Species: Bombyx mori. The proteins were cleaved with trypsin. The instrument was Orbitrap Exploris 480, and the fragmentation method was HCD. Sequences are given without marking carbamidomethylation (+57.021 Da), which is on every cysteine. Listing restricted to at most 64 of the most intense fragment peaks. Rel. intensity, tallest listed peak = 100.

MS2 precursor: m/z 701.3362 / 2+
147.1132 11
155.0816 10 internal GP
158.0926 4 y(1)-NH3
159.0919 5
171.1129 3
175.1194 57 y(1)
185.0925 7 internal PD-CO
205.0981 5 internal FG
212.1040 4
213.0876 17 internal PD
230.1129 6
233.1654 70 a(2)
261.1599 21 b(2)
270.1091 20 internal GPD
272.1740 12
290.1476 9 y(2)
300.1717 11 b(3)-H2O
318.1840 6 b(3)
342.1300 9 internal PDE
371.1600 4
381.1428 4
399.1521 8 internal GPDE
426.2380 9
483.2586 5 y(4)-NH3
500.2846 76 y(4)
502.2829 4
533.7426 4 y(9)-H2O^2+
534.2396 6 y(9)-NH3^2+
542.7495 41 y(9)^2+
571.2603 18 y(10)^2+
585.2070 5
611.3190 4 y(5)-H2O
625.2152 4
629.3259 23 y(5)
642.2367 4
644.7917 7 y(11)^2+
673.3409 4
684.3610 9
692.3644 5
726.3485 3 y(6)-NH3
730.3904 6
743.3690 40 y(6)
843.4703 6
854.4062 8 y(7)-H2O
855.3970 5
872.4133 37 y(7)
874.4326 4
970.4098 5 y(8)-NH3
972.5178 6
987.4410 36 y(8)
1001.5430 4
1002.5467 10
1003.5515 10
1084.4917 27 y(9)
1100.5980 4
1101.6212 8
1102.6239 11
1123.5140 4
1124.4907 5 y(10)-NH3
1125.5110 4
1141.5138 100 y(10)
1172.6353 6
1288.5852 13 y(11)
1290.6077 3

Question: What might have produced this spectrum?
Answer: IFGPDENEPLDR - 99%

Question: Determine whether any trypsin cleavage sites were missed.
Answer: Zero.

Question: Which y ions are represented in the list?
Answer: y1, y2, y4, y5, y6, y7, y8, y9, y10 and y11.

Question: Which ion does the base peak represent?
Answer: mz=1141.5138; ion=y(10); description=the last 10 residues (GPDENEPLDR), charge 1+